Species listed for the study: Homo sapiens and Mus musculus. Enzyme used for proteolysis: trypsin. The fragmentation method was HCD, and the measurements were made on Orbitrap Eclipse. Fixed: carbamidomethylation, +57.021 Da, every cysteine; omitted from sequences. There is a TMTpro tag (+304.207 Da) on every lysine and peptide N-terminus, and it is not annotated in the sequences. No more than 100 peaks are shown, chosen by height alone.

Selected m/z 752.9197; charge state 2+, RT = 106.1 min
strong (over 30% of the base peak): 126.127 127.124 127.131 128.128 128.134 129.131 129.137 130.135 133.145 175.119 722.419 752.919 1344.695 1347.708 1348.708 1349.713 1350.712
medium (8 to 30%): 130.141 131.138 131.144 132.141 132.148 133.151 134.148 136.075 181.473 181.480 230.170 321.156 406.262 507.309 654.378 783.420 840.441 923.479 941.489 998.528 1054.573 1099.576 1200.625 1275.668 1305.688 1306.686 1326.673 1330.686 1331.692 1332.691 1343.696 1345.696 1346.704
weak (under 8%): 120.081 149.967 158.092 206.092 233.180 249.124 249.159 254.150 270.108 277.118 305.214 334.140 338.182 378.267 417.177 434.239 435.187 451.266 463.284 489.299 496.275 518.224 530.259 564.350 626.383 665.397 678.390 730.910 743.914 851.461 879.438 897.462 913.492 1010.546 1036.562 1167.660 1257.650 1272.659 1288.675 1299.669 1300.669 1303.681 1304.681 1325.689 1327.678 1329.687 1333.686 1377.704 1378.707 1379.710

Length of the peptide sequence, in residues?
Its length is 10 residues.

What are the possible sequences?
TTFEGTILYR 99%

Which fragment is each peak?
175.12 y1, 338.18 y2, 451.27 y3, 564.35 y4, 665.40 y5, 722.42 y6, 851.46 y7, 998.53 y8, 1099.58 y9, 406.26 b1, 507.31 b2, 654.38 b3, 783.42 b4, 840.44 b5, 941.49 b6, 1054.57 b7, 1167.66 b8, 158.09 y1-NH3, 321.16 y2-NH3, 434.24 y3-NH3, 489.30 b2-H2O, 923.48 b6-H2O, 1036.56 b7-H2O, 378.27 a1, 626.38 a3, 913.49 a6, 743.91 prec-H2O^2+, 752.92 prec^2+, 334.14 int FEG, 435.19 int TFEG, 120.08 immonium F, 136.08 immonium Y, 305.21 tag ion, 126.13 tag reporter, 127.12 tag reporter, 127.13 tag reporter, 128.13 tag reporter, 128.13 tag reporter, 129.13 tag reporter, 129.14 tag reporter, 130.14 tag reporter, 130.14 tag reporter, 131.14 tag reporter, 131.14 tag reporter, 132.14 tag reporter, 132.15 tag reporter, 133.15 tag reporter, 133.15 tag reporter, 134.15 tag reporter